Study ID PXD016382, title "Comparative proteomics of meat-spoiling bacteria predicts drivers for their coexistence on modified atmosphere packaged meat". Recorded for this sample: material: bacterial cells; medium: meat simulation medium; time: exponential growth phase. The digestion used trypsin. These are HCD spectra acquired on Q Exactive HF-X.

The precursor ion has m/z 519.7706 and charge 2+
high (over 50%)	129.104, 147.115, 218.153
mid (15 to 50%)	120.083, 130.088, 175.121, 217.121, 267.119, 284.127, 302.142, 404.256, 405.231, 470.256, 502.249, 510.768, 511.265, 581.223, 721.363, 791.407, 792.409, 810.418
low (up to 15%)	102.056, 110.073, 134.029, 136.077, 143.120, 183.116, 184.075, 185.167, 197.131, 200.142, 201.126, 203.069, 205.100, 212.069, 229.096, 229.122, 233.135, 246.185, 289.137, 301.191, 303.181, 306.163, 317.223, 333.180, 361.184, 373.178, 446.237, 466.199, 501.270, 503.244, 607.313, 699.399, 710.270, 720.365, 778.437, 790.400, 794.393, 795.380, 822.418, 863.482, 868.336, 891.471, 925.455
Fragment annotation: 110.073 (imm. H), 120.083 (imm. F), 175.121 (y1), 205.100 (b2), 361.184 (y6++), 446.237 (y8++), 470.256 (y4), 510.768 (precursor-H2O++), 511.265 (precursor-NH3++), 607.313 (y5), 721.363 (y6), 891.471 (y8)
Putative peptide: FGLNHGHTR
Estimated confidence: 0.99
Mods: none; Elemental formula: C45H67N17O12; Mass error: +10.7 ppm; Explained intensity: 21%; Backbone bonds with an ion: 6 of 8; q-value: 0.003; Protein: Gluconokinase (gntK, A0AB35G0H5); Protein positions: 368-376; Measured neutral mass: 1037.527 Da; Residues whose order the peaks leave open: G6-T8